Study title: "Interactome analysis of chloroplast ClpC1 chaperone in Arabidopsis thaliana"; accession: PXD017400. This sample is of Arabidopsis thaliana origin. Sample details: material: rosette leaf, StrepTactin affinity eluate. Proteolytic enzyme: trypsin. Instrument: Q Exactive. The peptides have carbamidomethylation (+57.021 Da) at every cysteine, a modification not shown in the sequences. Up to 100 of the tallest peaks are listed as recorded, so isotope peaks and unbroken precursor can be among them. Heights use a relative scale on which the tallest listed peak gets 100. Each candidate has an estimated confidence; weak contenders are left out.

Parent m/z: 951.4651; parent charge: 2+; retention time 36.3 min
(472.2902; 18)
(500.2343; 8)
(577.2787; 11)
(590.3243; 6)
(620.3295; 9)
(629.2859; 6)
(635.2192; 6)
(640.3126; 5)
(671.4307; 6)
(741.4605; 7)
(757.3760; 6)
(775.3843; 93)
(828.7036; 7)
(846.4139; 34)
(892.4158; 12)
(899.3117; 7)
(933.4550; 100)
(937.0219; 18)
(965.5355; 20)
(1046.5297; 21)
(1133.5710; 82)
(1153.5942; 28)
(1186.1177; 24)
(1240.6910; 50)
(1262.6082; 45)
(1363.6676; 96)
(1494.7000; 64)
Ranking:
  FFLMTESISAPTTEAEK, 0.99
PTMs: none | Calculated mass: 1900.9128 Da | Mass error: +1.5 ppm | Matched intensity: 72% | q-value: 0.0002 | Neutral mass: 1900.916 Da | Order not shown by the fragments: F1-L3, P11-T12, T13-K17
Peak labels: 500.2343 is internal-PTTEA | 577.2787 is y5 | 640.3126 is b5 | 757.3760 is y7-H2O | 775.3843 is y7 | 846.4139 is y8 | 933.4550 is y9 | 1046.5297 is y10 | 1133.5710 is y11 | 1262.6082 is y12 | 1363.6676 is y13 | 1494.7000 is y14